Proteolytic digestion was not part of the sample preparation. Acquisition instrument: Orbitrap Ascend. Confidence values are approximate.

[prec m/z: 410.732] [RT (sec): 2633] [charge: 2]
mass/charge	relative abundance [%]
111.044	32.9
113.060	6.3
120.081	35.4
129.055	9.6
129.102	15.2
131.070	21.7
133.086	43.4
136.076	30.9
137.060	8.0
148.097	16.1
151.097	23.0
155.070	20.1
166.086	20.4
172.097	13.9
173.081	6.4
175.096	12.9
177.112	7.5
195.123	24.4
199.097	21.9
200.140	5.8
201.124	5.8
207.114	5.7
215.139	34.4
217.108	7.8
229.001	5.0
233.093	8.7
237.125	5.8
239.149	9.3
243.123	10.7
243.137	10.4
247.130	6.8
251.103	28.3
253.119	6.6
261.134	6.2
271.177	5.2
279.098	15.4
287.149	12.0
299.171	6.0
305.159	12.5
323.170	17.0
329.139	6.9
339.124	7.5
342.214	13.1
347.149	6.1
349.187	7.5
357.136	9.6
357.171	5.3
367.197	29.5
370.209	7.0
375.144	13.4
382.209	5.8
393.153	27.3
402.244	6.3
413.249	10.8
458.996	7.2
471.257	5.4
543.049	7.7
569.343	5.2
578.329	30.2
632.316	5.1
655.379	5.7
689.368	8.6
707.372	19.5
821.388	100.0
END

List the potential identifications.
* LEAKAAAF	90%

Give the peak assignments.
120.081 -> immonium F, 166.086 -> y1, 215.139 -> a2, 237.125 -> y2, 243.137 -> b2, 578.329 -> y6, 655.379 -> b7, 689.368 -> y7-H2O, 707.372 -> y7

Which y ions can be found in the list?
y1, y2, y6 and y7.

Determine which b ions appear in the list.
b2 and b7.

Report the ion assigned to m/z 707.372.
mz=707.372; ion=y7; description=the last 7 residues (EAKAAAF), charge 1+

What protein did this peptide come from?
Ribosome-binding protein 1 (RRBP1, Q9P2E9), residues 855 to 862.